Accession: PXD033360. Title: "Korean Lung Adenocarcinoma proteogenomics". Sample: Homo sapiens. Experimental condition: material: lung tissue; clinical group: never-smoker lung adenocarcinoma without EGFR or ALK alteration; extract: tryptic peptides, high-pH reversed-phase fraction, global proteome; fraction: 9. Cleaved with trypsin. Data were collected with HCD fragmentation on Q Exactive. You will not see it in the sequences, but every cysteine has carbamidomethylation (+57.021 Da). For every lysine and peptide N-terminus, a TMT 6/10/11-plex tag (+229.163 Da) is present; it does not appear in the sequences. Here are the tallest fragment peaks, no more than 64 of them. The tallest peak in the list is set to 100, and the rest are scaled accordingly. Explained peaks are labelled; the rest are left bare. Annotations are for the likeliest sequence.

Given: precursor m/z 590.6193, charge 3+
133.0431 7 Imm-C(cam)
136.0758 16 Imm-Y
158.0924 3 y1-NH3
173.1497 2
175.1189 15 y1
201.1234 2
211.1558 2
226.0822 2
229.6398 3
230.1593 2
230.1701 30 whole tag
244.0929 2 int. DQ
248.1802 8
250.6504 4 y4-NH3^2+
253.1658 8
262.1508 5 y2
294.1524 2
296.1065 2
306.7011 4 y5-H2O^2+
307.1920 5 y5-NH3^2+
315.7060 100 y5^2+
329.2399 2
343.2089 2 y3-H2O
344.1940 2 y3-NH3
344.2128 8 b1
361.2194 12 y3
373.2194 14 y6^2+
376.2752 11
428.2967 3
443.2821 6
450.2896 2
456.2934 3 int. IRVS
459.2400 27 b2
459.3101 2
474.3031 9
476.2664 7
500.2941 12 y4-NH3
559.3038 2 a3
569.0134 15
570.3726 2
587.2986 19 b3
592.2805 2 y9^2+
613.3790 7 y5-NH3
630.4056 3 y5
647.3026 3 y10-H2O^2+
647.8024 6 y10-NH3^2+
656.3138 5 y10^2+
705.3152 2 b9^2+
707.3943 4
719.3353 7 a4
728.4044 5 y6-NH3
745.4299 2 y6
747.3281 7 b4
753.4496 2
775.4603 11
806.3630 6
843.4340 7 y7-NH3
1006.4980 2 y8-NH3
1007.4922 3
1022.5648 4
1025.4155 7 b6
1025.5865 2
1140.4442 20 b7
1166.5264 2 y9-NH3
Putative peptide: NDQCYDDIRVSR (secure)
Elemental formula: C69[13C]4H117N22[15N]O26S
Error: -0.3 ppm
Explained intensity: 75%
Backbone bonds with an ion: 9 of 11
Protein: Coronin-1C (CORO1C, Q9ULV4)
Order not fixed by the main ion series: Y5-D6, I8-R9